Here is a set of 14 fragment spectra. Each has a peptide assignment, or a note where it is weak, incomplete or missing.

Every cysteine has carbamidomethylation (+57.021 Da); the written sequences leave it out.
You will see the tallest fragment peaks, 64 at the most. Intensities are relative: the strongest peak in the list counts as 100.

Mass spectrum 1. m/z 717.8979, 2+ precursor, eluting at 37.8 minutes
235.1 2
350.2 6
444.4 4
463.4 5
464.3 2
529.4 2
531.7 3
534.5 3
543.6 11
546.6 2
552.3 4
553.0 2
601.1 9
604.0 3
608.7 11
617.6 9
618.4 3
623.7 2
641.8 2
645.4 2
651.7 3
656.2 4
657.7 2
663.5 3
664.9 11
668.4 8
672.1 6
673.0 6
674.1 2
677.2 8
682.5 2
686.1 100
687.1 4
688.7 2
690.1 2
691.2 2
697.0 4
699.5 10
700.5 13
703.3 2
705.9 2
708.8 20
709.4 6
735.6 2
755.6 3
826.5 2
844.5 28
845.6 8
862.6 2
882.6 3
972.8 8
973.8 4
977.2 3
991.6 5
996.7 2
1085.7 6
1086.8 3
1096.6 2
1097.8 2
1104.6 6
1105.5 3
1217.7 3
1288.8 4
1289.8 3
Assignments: 444.4 y(4) | 844.5 y(8) | 972.8 y(9) +K | 1085.7 y(10) +L | 543.6 y(10)(2+) | 601.1 y(11)(2+) +D | 235.1 b(2) +M[Oxidation]S | 350.2 b(3) +D | 463.4 b(4) +L | 991.6 b(9) | 1104.6 b(10) +L | 1217.7 b(11) +L | 1288.8 b(12) +A | 668.4 y(6)-H2O | 826.5 y(8)-H2O | 708.8 parent-H2O(2+) | 464.3 b(4) isotope | 973.8 y(9) isotope | 1086.8 y(10) isotope | 1105.5 b(10) isotope | 1289.8 b(12) isotope
Ranked matches:
  M[Oxidation]SDLKGTLELLAK, 99%
Chemical formula: C62H111N15O21S
Bonds covered: 8 of 12

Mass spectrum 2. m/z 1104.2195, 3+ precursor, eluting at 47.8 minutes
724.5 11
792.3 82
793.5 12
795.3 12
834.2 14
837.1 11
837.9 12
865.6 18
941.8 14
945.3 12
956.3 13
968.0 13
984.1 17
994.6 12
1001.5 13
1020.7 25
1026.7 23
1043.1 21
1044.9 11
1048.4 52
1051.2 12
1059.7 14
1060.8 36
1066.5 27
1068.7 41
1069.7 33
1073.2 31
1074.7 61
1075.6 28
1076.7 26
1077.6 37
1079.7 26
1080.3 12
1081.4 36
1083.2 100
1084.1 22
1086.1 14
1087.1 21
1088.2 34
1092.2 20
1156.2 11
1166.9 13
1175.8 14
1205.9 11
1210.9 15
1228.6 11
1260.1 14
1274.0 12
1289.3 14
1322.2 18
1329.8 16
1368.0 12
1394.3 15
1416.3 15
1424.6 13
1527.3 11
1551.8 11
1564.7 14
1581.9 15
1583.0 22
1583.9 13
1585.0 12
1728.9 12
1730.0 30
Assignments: 724.5 y(7) | 1166.9 y(11) | 792.3 y(15)(2+) | 1730.0 y(16) +F | 968.0 y(18)(2+) +GF | 1068.7 y(20)(2+) +SD | 1043.1 y(29)(3+) | 1175.8 b(11) | 1581.9 b(15) | 1728.9 b(16) +F | 1073.2 b(20)(2+) | 1329.8 b(25)(2+) | 1059.7 b(10)-NH3 or y(20)-H2O(2+) | 1583.0 y(15) or b(30)(2+)
Ranked matches:
  AIEINDHVALVSDGFFPM[Oxidation]GDTVELAAQHGIK, 90%
Chemical formula: C147H228N38O47S
Bonds covered: 8 of 30
Protein: Bifunctional purine biosynthesis protein PurH (purH, P67543)

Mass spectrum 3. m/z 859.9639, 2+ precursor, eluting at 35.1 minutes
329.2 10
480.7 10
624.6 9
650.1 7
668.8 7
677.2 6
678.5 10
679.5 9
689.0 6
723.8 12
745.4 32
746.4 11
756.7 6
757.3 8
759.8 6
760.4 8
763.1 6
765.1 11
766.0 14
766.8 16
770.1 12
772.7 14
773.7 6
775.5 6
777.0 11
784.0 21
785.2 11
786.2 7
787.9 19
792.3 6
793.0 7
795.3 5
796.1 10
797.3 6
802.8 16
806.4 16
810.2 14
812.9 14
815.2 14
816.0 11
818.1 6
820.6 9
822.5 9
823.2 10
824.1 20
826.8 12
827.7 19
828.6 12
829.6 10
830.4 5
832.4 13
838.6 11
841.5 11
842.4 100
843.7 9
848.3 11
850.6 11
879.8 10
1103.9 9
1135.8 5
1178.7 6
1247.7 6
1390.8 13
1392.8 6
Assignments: 329.2 y(3) +GPR | 678.5 y(6) +HLV | 806.4 y(7) +Q | 1247.7 y(11) | 624.6 y(11)(2+) | 689.0 y(12)(2+) +E | 1178.7 b(10) | 1390.8 b(12) +LV
Ranked matches:
  NIDEIISQQHLVGPR, 90%
Chemical formula: C74H123N23O24
Bonds covered: 6 of 14

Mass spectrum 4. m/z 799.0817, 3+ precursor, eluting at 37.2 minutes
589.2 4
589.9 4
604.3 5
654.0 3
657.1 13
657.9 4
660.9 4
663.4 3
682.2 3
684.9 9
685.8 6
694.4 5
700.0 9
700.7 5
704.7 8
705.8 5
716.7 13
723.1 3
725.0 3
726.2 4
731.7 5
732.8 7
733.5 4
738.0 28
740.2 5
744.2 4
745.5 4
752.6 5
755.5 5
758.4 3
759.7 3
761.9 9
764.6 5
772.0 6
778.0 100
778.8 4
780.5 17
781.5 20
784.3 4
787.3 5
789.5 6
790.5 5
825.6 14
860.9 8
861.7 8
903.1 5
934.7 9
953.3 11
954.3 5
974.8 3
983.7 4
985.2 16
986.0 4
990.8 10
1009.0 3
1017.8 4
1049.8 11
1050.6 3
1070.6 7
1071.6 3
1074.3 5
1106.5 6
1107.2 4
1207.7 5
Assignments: 704.7 y(12)(2+) | 825.6 y(15)(2+) +GKG | 934.7 y(17)(2+) +M[Oxidation]A | 985.2 y(18)(2+) +T | 1049.8 y(19)(2+) +E | 700.0 y(19)(3+) | 738.0 y(20)(3+) +L
Ranked matches:
  IALETM[Oxidation]AGKGTEIGRSFEELAR, 99%
Chemical formula: C102H171N29O35S
Bonds covered: 6 of 21
Protein: Probable endonuclease 4 (nfo, P63537)

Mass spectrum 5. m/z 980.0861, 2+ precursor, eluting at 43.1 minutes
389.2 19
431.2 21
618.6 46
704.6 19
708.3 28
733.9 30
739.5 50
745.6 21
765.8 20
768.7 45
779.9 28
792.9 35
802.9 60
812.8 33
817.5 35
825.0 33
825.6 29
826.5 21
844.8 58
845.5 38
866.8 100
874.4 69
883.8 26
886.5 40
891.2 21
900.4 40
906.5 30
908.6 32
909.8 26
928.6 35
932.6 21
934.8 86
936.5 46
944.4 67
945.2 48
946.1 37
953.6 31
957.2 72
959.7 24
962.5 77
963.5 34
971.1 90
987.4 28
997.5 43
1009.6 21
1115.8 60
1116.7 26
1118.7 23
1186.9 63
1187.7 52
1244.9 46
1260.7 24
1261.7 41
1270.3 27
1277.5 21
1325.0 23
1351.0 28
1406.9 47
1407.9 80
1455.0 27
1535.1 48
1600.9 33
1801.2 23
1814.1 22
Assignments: 817.5 y(7) | 1115.8 y(10) +GLQ | 1186.9 y(11) +A | 1406.9 y(13) +GY | 739.5 y(14)(2+) +A | 1535.1 y(15) +G | 874.4 y(17)(2+) +VL | 1325.0 b(14)-H2O | 745.6 a(8) | 971.1 parent-H2O(2+) | 1116.7 y(10) isotope | 1187.7 y(11) isotope
Ranked matches:
  VLVLGAGYAGLQTVTKLQK, 90%
Chemical formula: C90H155N23O25
Bonds covered: 7 of 18
Protein: Type II NADH:quinone oxidoreductase (SAV0941, Q99VE0)

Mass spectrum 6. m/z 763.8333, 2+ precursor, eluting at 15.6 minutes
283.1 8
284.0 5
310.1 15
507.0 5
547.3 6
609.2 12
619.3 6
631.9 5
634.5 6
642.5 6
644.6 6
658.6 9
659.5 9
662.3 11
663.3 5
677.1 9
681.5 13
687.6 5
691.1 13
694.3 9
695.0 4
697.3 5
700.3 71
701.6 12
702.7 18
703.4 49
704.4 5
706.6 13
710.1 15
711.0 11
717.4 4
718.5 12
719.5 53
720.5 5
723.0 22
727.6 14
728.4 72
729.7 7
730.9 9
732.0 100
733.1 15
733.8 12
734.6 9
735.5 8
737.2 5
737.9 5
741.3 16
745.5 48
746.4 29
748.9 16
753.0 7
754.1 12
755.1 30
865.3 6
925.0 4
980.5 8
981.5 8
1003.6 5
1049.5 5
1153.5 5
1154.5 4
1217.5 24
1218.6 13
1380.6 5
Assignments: 310.1 y(2) +YK | 619.3 y(5) +HGD | 865.3 y(7) +VM[Oxidation] | 980.5 y(8) +D | 547.3 b(5) | 662.3 b(6) +D | 1217.5 b(11) | 609.2 b(11)(2+) | 1380.6 b(12) +Y | 691.1 b(12)(2+) | 1049.5 y(9)-H2O | 755.1 parent-H2O(2+) | 663.3 b(6) isotope | 1218.6 b(11) isotope
Ranked matches:
  [Gln->pyro-Glu]-QGYKSDVM[Oxidation]HGDYK, 90%
Chemical formula: C66H95N17O23S
Bonds covered: 5 of 12
Protein: Lipoteichoic acid synthase (ltaS, Q99VQ4)

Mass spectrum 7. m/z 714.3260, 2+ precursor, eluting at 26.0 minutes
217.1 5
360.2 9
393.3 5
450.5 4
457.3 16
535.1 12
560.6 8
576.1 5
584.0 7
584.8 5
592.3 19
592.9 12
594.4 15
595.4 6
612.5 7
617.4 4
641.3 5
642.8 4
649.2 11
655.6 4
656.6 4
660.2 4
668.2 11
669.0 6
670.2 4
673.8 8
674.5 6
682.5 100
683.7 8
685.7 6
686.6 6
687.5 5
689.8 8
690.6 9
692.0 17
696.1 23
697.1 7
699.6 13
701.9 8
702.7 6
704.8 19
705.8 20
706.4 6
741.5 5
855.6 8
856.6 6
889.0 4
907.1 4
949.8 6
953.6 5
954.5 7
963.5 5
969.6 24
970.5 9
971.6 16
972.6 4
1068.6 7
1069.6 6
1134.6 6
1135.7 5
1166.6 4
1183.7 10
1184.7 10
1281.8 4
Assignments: 457.3 y(3) +YM[Oxidation]K | 594.4 y(4) +H | 741.5 y(5) +F | 855.6 y(6) +N | 969.6 y(7) +N | 1068.6 y(8) +V | 535.1 y(8)(2+) | 1183.7 y(9) +D | 592.3 y(9)(2+) | 649.2 y(10)(2+) +I | 360.2 b(3) +MID | 971.6 b(8) | 1134.6 b(9) +Y | 1281.8 b(10) +M[Oxidation] | 1166.6 y(9)-NH3 | 953.6 b(8)-H2O | 954.5 b(8)-NH3 | 705.8 parent-H2O(2+) | 595.4 y(4) isotope | 970.5 y(7) isotope | 972.6 b(8) isotope | 1069.6 y(8) isotope
Ranked matches:
  MIDVNNFHYM[Oxidation]K, 99%
Chemical formula: C63H94N16O18S2
Bonds covered: 10 of 10

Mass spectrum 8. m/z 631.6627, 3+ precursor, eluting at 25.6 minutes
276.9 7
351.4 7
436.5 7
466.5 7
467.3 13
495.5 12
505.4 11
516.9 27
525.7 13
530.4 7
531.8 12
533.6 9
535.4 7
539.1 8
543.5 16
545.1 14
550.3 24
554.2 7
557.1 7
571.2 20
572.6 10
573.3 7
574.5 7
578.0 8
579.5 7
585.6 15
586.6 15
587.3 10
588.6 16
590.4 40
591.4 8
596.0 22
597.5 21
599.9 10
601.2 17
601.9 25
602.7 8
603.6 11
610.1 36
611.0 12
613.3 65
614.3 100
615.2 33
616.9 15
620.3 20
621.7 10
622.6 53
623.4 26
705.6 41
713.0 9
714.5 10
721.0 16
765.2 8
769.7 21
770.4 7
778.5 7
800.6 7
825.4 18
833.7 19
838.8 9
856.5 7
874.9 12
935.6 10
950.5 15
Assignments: 590.4 y(10)(2+) | 705.6 y(12)(2+) +TE | 769.7 y(13)(2+) +K | 833.7 y(14)(2+) +Q | 714.5 b(6) | 765.2 b(13)(2+) | 838.8 b(14)(2+) +F | 467.3 b(4)-NH3
Ranked matches:
  NLQKTETREVEEAFAK, 99%
Chemical formula: C81H133N23O29
Bonds covered: 6 of 15
Protein: Adenylosuccinate lyase (purB, Q99SX9)

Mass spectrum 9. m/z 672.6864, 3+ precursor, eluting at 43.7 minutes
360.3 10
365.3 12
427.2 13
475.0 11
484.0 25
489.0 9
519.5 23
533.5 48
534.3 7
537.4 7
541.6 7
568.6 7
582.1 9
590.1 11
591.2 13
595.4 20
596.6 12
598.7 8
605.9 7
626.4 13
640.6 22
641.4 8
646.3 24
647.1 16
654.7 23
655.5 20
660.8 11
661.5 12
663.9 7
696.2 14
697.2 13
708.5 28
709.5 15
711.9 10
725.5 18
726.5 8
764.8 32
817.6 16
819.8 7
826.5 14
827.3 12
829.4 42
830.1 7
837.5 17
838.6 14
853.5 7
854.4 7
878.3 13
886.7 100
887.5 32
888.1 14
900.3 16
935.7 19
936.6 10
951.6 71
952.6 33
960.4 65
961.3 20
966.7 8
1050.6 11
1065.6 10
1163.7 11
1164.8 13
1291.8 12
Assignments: 1050.6 y(8) | 1163.7 y(9) +L | 1291.8 y(10) +K | 646.3 y(10)(2+) | 888.1 y(14)(2+) | 725.5 b(6) | 853.5 b(7) +K | 427.2 b(7)(2+) | 966.7 b(8) +L | 484.0 b(8)(2+) | 475.0 b(8)-H2O(2+) | 726.5 b(6) isotope
Ranked matches:
  LQNQIQKLYGDLYYKE, 99%
Chemical formula: C93H142N22O28
Bonds covered: 4 of 15
Protein: Transposase C for Tn554 (tnpC, Q4JFA4)

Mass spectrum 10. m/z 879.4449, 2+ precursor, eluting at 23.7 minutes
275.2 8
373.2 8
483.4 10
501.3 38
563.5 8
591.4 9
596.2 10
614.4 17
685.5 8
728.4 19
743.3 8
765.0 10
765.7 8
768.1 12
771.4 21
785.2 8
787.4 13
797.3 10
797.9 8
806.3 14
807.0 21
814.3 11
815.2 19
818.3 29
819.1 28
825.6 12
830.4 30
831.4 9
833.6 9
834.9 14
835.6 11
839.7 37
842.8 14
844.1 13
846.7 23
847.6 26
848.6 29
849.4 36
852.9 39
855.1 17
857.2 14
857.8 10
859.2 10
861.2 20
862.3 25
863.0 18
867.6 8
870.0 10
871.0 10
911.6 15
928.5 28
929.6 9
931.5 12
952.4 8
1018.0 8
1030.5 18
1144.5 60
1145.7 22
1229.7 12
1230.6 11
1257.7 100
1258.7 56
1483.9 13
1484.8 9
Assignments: 275.2 y(3) +GAK | 501.3 y(5) +PE | 614.4 y(6) +L | 743.3 y(7) +E | 830.4 y(8) +S | 1030.5 y(10) +SI | 844.1 y(15)(2+) | 591.4 b(5) | 728.4 b(6) +H | 928.5 b(8) +SI | 1144.5 b(10) +SE | 1257.7 b(11) +L | 1483.9 b(13) +PE | 787.4 a(7) | 1229.7 a(11) | 831.4 y(8) isotope | 929.6 b(8) isotope | 1145.7 b(10) isotope | 1258.7 b(11) isotope | 1484.8 b(13) isotope
Ranked matches:
  ARDTFHSISELPEGAK, 99%
Chemical formula: C76H120N22O26
Bonds covered: 8 of 15

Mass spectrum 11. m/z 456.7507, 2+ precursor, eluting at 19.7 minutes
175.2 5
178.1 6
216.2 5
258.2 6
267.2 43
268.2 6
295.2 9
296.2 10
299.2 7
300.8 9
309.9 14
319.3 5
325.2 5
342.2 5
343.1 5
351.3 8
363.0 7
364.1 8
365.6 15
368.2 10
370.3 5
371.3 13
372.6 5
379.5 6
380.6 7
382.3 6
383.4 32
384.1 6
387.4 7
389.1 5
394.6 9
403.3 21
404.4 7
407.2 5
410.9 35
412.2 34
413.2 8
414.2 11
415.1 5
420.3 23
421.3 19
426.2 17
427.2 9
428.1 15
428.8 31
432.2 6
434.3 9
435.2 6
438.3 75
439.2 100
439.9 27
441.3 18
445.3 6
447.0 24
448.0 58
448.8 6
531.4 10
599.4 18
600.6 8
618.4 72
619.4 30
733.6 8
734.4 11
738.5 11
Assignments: 175.2 y(1) +R | 403.3 y(3) +LD | 531.4 y(4) +K | 618.4 y(5) +S | 309.9 y(5)(2+) | 383.4 y(6)(2+) +F | 295.2 b(2) +FF | 382.3 b(3) +S | 738.5 b(6) +KLD | 364.1 b(3)-H2O | 267.2 a(2) | 448.0 parent-H2O(2+) | 404.4 y(3) isotope | 619.4 y(5) isotope
Ranked matches:
  FFSKLDR, 45%
  FFSKIDR, 45%
Mass alone cannot separate the I and L versions.

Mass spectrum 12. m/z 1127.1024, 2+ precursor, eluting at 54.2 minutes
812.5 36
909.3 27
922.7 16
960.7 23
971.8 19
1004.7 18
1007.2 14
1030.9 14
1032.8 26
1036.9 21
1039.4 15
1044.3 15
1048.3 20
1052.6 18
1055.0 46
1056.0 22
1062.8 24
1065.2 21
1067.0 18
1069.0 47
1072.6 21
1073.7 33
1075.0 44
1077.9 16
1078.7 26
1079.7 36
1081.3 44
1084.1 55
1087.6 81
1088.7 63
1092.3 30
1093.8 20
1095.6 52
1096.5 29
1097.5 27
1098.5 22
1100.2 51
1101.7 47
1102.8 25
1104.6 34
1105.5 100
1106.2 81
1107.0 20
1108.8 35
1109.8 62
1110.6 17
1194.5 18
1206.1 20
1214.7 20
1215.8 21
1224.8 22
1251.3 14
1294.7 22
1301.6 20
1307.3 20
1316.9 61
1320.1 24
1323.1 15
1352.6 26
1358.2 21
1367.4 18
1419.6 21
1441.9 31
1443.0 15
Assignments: 812.5 y(7) | 1087.6 y(10) +GAF | 1215.8 y(11) +K | 1316.9 y(12) +T | 1294.7 b(12) | 1441.9 b(13) +F | 1088.7 y(10) isotope | 1443.0 b(13) isotope
Ranked matches:
  FVAFLTEETKGAFPTWLAPK, 90%
Chemical formula: C110H161N23O28
Bonds covered: 5 of 19
Protein: Threonine--tRNA ligase (thrS, P67584)

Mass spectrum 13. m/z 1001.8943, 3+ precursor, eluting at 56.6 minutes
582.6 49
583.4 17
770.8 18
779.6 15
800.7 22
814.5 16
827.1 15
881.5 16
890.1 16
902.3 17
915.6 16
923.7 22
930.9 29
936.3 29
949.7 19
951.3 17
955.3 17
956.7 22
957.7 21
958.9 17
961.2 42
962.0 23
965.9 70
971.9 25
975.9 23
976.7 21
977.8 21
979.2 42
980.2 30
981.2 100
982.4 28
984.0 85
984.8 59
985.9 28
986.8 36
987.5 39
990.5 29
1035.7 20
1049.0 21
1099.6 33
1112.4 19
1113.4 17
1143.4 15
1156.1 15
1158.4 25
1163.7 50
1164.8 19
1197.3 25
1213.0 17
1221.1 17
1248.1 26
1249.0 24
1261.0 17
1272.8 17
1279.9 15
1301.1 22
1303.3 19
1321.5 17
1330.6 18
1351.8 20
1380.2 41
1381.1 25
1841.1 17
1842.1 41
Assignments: 881.5 y(8) | 1163.7 y(11) +PNA | 582.6 y(11)(2+) | 1049.0 y(20)(2+) | 1156.1 y(22)(2+) +LT | 1248.1 y(24)(2+) +AI | 1321.5 y(25)(2+) +F | 1841.1 b(18) | 1164.8 y(11) isotope
Ranked matches:
  GGFTFAILTKDALYGAVDPNAIRPLVVGK, 90%
Chemical formula: C140H223N35O38
Bonds covered: 6 of 28
Protein: Amidophosphoribosyltransferase (purF, P65831)

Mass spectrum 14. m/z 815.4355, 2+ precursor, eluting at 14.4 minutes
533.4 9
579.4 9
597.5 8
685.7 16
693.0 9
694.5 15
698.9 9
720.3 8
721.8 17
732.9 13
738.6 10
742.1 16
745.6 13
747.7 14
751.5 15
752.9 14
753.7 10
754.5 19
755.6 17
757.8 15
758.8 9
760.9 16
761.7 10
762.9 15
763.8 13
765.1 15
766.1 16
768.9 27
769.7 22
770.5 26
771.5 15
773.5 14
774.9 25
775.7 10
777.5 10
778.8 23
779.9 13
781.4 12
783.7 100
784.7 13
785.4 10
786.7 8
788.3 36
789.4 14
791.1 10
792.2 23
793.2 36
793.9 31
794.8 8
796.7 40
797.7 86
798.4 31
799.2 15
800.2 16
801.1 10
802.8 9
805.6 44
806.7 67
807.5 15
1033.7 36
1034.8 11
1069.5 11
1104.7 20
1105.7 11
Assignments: 1033.7 y(10) | 1104.7 y(11) +A | 597.5 b(5) | 694.5 b(6) +P | 579.4 b(5)-H2O | 806.7 parent-H2O(2+) | 1034.8 y(10) isotope | 1105.7 y(11) isotope
Ranked matches:
  M[Oxidation]IHKAPNTSSTIVSK, 99%
Chemical formula: C69H120N20O23S
Bonds covered: 3 of 14
Protein: Iron-sulfur cluster assembly SufBD family protein SAV0846 (SAV0846, Q99VF9)

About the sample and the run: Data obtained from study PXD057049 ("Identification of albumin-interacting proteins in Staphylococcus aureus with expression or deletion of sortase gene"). Species sampled: Staphylococcus aureus. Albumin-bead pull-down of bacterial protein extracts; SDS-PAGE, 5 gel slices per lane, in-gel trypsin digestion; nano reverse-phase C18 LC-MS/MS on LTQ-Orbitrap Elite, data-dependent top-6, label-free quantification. Experimental condition: genotype: srtA deletion; treatment: albumin bait; extract: albumin pull-down. The digest was prepared with trypsin. Instrument = LTQ Orbitrap Elite; fragmentation = CID. Low-resolution MS/MS; allow 0.5 m/z on fragment masses.